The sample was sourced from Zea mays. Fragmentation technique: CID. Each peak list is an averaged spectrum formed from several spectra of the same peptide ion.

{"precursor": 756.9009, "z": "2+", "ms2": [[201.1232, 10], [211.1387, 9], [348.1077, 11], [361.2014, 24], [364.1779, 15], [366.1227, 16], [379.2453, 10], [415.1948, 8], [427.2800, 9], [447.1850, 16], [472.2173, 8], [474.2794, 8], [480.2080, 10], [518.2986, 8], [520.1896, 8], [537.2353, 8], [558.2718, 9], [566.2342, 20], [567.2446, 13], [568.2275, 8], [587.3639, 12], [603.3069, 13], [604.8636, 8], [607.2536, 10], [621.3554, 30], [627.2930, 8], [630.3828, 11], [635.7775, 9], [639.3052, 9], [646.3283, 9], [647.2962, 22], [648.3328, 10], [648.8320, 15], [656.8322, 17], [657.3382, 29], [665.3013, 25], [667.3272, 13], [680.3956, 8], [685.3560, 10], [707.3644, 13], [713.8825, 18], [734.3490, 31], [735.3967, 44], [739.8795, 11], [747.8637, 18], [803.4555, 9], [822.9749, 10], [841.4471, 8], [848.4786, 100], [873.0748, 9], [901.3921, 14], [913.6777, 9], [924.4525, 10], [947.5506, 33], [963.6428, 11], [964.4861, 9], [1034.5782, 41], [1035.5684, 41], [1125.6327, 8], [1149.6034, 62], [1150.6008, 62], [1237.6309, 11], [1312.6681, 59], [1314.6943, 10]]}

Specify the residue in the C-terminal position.
K, that is, lysine.

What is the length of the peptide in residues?
13 residues long.

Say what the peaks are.
361.2014 y3; 474.2794 y4; 621.3554 y5; 735.3967 y6; 848.4786 y7; 947.5506 y8; 1034.5782 y9; 1149.6034 y10; 1312.6681 y11; 656.8322 y11++; 201.1232 b2; 364.1779 b3; 566.2342 b5; 665.3013 b6; 648.3328 y11-NH3++; 647.2962 b6-H2O; 747.8637 prec-H2O++; 366.1227 internal YDS; 567.2446 b5 isotope; 648.8320 y11-NH3++ isotope; 1035.5684 y9 isotope; 1150.6008 y10 isotope

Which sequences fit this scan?
SIYDSVLNFLDVK
Match confidence: almost certain, 99%

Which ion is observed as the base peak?
The peak at m/z 848.4786 belongs to y7, i.e. the last 7 residues (LNFLDVK), charge 1+.

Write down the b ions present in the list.
b2, b3, b5 and b6.

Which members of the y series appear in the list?
y3, y4, y5, y6, y7, y8, y9, y10 and y11.

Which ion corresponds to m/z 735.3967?
It is y6 at m/z 735.3967: the last 6 residues (NFLDVK), charge 1+.